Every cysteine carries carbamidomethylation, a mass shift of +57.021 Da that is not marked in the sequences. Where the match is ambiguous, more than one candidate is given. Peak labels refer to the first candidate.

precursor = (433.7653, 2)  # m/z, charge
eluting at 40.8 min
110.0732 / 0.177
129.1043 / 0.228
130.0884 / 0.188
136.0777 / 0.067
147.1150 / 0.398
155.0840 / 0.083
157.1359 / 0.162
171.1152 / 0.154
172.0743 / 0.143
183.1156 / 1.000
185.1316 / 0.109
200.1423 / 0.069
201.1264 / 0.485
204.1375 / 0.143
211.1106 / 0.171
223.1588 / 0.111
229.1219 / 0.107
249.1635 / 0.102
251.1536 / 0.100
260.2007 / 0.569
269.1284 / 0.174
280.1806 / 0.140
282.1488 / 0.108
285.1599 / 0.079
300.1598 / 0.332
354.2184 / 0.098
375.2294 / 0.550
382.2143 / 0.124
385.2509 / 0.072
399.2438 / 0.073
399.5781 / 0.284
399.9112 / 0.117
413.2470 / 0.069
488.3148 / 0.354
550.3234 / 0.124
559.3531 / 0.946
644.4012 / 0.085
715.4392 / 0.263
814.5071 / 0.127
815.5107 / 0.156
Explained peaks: 147.1150 y1; 204.1375 y2; 251.1536 b2; 130.0884 y1-NH3; 223.1588 a2; 110.0732 H immonium
Interpretation: HLADLLGK
Confidence in the match: toss-up, 60%
Close rivals: other (toss-up, 40%)

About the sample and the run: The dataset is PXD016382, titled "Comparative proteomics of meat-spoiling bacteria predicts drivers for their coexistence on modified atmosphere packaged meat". Sample details: material: bacterial cells; medium: meat simulation medium; time: exponential growth phase. The protein sample was treated with trypsin for digestion. Instrument = Q Exactive HF-X; fragmentation = HCD.